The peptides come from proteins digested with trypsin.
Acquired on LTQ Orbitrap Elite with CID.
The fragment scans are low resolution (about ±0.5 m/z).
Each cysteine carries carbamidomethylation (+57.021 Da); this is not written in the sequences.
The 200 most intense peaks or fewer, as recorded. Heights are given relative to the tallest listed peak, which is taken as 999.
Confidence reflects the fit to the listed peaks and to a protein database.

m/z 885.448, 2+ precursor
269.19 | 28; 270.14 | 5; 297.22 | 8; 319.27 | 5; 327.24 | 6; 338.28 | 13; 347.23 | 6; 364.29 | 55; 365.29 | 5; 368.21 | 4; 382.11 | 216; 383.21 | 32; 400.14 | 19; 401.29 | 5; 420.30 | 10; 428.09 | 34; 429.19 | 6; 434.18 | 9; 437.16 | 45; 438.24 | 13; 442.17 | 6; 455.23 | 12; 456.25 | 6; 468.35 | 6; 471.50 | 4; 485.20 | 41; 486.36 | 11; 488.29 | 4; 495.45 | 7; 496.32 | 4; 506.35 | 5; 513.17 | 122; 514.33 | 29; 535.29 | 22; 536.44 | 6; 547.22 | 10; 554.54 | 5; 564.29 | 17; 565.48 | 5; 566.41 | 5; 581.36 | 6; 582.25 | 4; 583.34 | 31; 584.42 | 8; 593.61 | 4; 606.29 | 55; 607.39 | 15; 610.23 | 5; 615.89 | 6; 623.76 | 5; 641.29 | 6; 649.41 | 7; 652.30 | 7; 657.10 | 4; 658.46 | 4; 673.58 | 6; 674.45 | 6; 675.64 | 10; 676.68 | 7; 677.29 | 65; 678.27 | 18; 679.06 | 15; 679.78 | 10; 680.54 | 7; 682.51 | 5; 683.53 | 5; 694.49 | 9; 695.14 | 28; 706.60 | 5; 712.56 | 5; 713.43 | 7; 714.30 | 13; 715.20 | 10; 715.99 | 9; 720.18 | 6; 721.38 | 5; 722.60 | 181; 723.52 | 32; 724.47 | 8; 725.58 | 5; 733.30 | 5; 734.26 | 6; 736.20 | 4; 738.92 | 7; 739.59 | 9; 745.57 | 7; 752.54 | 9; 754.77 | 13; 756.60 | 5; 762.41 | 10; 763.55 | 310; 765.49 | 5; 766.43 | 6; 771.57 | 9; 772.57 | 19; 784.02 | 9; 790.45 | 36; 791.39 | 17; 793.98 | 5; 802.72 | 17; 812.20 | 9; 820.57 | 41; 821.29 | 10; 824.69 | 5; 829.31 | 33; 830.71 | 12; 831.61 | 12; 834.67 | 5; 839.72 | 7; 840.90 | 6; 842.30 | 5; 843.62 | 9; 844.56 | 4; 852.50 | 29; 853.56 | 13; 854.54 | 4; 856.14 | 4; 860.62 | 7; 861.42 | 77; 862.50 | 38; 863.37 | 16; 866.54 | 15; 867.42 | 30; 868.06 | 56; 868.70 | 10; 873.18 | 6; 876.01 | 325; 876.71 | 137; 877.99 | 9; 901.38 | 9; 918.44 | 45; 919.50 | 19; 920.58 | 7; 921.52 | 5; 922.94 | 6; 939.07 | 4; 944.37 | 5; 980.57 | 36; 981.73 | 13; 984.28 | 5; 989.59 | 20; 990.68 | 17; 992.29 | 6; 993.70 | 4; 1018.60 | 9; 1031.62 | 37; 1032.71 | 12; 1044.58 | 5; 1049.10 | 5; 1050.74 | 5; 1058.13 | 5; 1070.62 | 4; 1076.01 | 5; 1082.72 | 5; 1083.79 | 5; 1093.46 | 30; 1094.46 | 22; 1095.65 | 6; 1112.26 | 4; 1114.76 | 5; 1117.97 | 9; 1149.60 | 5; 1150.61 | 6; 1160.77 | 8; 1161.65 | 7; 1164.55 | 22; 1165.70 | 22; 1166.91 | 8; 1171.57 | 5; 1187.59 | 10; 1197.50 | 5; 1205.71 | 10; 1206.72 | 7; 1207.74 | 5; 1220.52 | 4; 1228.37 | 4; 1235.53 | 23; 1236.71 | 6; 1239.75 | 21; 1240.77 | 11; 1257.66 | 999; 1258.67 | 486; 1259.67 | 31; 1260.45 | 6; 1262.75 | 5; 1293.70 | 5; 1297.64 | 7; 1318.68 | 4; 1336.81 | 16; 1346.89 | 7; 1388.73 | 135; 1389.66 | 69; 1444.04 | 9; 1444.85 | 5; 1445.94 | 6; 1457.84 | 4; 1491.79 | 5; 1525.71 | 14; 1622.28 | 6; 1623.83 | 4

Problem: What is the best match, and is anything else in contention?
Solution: IMHMPELQIAATCVR
How sure: very high

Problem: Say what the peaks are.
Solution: 364.29 is b3-H2O, 365.29 is b3-H2O 13C, 382.11 is b3, 383.21 is b3 13C, 485.20 is a4, 513.17 is b4, 514.33 is b4 13C, 535.29 is y4, 536.44 is y4 13C, 606.29 is y5, 607.39 is y5 13C, 677.29 is y6, 678.27 is y6 13C, 763.55 is y13 2+, 790.45 is y7, 791.39 is y7 13C, 852.50 is b7, 853.56 is b7 13C, 876.01 is precursor-H2O 2+, 918.44 is y8, 919.50 is y8 13C, 980.57 is b8, 981.73 is b8 13C, 1031.62 is y9, 1032.71 is y9 13C, 1093.46 is b9, 1094.46 is b9 13C, 1164.55 is b10, 1235.53 is b11, 1236.71 is b11 13C, 1239.75 is y11-H2O, 1240.77 is y11-H2O 13C, 1257.66 is y11, 1258.67 is y11 13C, 1388.73 is y12, 1389.66 is y12 13C

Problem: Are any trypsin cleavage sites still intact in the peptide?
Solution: It has none.

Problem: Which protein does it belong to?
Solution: Aspartate-semialdehyde dehydrogenase (asd, A0A7W0BXE3), residues 230 to 244.

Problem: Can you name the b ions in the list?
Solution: b3, b4, b7, b8, b9, b10 and b11.